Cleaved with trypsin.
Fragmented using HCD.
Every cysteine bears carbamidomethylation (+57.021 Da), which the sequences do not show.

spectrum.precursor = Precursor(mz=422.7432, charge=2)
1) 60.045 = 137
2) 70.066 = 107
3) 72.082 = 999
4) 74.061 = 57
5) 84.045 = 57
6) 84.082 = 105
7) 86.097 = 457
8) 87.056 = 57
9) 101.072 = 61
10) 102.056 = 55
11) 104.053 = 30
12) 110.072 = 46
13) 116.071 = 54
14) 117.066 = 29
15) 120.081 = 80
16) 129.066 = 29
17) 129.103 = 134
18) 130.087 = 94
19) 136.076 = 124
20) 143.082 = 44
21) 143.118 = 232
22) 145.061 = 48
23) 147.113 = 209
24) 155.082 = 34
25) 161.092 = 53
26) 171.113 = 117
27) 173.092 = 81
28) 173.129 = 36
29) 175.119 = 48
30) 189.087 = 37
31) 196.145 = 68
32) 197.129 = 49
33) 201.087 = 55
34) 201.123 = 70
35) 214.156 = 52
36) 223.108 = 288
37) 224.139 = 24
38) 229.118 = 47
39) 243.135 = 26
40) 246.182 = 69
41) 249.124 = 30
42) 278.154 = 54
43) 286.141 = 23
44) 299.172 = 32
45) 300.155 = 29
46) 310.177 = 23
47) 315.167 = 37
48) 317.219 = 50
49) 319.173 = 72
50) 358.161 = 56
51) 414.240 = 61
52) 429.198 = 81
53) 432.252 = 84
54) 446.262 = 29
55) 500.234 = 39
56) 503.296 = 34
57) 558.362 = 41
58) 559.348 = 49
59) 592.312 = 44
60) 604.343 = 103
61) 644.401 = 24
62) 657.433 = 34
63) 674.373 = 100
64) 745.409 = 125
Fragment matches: 147.113: y(1) +K, 246.182: y(2) +V, 317.219: y(3) +A, 446.262: y(4) +E, 559.348: y(5) +I, 674.373: y(6) +D, 745.409: y(7) +A, 171.113: b(2) +VA, 286.141: b(3) +D, 129.103: y(1)-H2O, 130.087: y(1)-NH3, 143.118: a(2), 173.092: int EA-CO, 201.087: int EA, 201.123: int DI-CO, 229.118: int DI, 243.135: int IE, 300.155: int ADI, 358.161: int DIE, 429.198: int ADIE, 72.082: immonium V, 84.045: immonium E-H2O, 84.082: immonium K-NH3, 86.097: immonium L/I, 102.056: immonium E
Potential peptides:
1. VADIEAVK (prob. 99%)
PTMs: none
Theoretical neutral mass: 843.4702 Da
Intensity explained: 59%
Bonds covered: 7 of 7
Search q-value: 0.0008
Neutral mass: 843.472 Da
Stretches of unproven order: none